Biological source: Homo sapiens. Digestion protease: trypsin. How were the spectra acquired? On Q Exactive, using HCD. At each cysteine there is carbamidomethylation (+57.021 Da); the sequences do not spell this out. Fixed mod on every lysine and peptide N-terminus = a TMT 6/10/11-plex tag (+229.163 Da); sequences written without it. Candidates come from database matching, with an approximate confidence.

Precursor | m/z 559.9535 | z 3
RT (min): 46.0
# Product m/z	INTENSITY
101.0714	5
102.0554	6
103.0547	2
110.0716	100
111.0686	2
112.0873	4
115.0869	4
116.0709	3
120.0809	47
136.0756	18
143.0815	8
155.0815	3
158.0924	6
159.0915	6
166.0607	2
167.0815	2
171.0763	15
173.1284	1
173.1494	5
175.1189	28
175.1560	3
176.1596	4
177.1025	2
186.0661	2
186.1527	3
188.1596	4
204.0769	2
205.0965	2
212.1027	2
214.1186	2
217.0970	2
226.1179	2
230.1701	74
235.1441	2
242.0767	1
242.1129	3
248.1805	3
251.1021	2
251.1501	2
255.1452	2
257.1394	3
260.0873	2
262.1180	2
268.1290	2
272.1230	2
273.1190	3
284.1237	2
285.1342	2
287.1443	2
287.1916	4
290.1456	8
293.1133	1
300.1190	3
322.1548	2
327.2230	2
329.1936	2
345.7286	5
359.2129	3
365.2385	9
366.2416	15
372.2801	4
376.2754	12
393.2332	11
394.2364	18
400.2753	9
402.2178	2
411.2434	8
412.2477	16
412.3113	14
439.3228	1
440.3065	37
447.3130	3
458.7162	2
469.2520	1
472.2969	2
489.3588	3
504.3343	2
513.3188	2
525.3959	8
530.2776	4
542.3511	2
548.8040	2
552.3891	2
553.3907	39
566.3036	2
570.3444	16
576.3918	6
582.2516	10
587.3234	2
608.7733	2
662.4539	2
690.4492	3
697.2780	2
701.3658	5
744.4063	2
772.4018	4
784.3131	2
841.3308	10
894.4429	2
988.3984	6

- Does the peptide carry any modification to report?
  The answer is no.

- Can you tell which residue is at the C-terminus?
  The residue is arginine (R).

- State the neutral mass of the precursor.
  The calculation (m/z − 1.00728) × 3 returns 1676.839 Da.

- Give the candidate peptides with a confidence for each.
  {"PIIHFGSDYEDR": "99%"}

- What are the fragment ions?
  102.0554 (imm(E)); 110.0716 (imm(H)); 112.0873 (imm(R-NH3)); 120.0809 (imm(F)); 136.0756 (imm(Y)); 158.0924 (y1-NH3); 175.1189 (y1); 177.1025 (internal-FG-CO); 205.0965 (internal-FG); 230.1701 (intact tag); 242.0767 (internal-GSD-H2O); 251.1501 (internal-IH); 257.1394 (internal-HF-CO); 260.0873 (internal-GSD); 273.1190 (y2-NH3); 285.1342 (internal-HF); 290.1456 (y2); 293.1133 (internal-YE); 327.2230 (b1); 345.7286 (b4++); 412.3113 (a2); 440.3065 (b2); 525.3959 (a3); 548.8040 (b8++); 553.3907 (b3); 582.2516 (y4); 662.4539 (a4); 690.4492 (b4); 697.2780 (y5); 784.3131 (y6); 841.3308 (y7); 988.3984 (y8)